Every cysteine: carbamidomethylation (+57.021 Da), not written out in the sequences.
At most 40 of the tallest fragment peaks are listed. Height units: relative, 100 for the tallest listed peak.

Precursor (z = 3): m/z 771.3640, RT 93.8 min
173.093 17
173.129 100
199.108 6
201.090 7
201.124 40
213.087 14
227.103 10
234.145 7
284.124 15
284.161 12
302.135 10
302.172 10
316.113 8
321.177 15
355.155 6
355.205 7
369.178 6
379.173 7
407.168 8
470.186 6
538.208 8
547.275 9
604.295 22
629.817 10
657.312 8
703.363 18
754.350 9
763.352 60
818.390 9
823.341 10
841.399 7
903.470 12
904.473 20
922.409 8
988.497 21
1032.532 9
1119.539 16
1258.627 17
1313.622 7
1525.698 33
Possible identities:
1) TVTAEEGVPDGHMGLDVGPESSK [0.99]
Matched intensity: 81%; From protein: Probable phosphoglycerate kinase (pgk-1, P91427); Species: Caenorhabditis elegans
Peak labels:
173.093,internal TA
173.129,a2
199.108,internal PE-CO
201.124,b2
213.087,internal PD
227.103,internal PE
234.145,y2
284.124,internal GPE
284.161,b3-H2O
302.135,internal TAE
302.172,b3
316.113,internal EEG
321.177,y3
369.178,internal GVPD
407.168,internal PDGH
538.208,internal PDGHM
547.275,y5
604.295,y6
657.312,y13(2+)
703.363,y7
754.350,y15-H2O(2+)
763.352,y15(2+)
818.390,y8
841.399,y17(2+)
988.497,y10
1119.539,y11
1313.622,y13
1525.698,y15

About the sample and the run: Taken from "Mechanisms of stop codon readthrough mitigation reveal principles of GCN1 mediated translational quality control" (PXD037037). The study's record names Caenorhabditis elegans and Homo sapiens. The peptides come from proteins digested with trypsin. The measurements used Q Exactive HF as the mass spectrometer and HCD for fragmentation.